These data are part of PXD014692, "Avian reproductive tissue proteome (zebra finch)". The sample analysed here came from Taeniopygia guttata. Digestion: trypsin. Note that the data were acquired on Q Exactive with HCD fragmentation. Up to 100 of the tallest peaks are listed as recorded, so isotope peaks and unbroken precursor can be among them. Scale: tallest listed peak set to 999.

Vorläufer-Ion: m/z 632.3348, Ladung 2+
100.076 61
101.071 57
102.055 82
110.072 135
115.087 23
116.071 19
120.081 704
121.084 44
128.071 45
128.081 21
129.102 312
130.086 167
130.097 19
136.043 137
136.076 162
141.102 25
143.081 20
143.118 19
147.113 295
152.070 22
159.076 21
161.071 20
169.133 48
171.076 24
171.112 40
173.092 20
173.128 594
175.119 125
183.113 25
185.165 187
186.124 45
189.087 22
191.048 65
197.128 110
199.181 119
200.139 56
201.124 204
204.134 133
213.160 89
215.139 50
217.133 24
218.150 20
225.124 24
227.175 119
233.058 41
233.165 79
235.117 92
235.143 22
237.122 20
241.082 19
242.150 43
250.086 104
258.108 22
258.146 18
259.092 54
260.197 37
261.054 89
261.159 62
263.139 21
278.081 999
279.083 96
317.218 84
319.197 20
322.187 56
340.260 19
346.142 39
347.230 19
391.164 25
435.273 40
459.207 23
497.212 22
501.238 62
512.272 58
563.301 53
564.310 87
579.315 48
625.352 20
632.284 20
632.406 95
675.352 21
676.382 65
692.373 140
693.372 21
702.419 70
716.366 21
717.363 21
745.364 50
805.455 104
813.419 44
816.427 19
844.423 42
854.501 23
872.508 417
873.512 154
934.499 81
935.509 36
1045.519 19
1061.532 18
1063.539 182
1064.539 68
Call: SIEEIQEIFR, near certain, 99%
Calculated monoisotopic mass: 1262.6507 Da | Mass error: +3.5 ppm | Explained intensity: 31% | Backbone bonds with an ion: 8 of 9 | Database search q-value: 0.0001 | Observed mass: 1262.655 Da
Peaks accounted for:
ion	m/z
y_1	175.119
y_2	322.187
y_3	435.273
y_4	564.310
y_5	692.373
y_6	805.455
y_7	934.499
y_8	1063.539
b_2	201.124
b_4	459.207
y_5-NH3	675.352
y_8-H2O	1045.519
b_2-H2O	183.113
a_2	173.128
Imm-Q	101.071
Imm-E	102.055
Imm-F	120.081
Imm-F iso1	121.084
y_5 iso1	693.372
y_7 iso1	935.509
y_8 iso1	1064.539